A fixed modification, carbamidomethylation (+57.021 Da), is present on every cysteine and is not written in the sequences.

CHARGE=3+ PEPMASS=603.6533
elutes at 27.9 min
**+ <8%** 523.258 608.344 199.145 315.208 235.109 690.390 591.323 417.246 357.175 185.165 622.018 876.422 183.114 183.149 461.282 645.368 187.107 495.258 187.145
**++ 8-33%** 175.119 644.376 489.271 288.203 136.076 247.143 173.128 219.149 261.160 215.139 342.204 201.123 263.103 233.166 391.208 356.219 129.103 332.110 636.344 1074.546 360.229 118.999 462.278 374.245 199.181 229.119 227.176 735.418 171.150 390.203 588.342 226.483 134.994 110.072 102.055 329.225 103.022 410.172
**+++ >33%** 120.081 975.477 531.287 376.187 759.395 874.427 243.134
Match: FDLLFVVTDDINEIR 99%
PTMs: none
Error: +1.4 ppm
Matched intensity: 77%
Backbone bonds with an ion: 13 of 14
Measured neutral mass: 1807.938 Da
Order not fixed by the main ion series: F1-D2
Peak annotations:
ion	m/z
imm. E	102.055
imm. F	120.081
int(VV-CO)	171.150
int(VT-CO)	173.128
y1	175.119
int(VT-H2O)	183.114
int(VV)	199.145
int(LL-CO)	199.181
int(VT)	201.123
int(EI-CO)	215.139
int(FV-CO)	219.149
int(LL)	227.176
int(DL)	229.119
int(LF-CO)	233.166
a2	235.109
int(EI)	243.134
int(FV)	247.143
int(LF)	261.160
b2	263.103
y2	288.203
int(TDD)	332.110
int(DLL)	342.204
int(INE)	357.175
int(LFV)	360.229
int(LLF)	374.245
b3	376.187
y3	417.246
b4	489.271
y4	531.287
a5	608.344
b5	636.344
y5	644.376
b6	735.418
y6	759.395
y7	874.427
y8	975.477
y9	1074.546

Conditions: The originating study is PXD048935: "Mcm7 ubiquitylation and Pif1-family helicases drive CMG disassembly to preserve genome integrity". Organism: Saccharomyces cerevisiae. Proteins were cut into peptides with trypsin. Acquisition instrument: Orbitrap Exploris 480.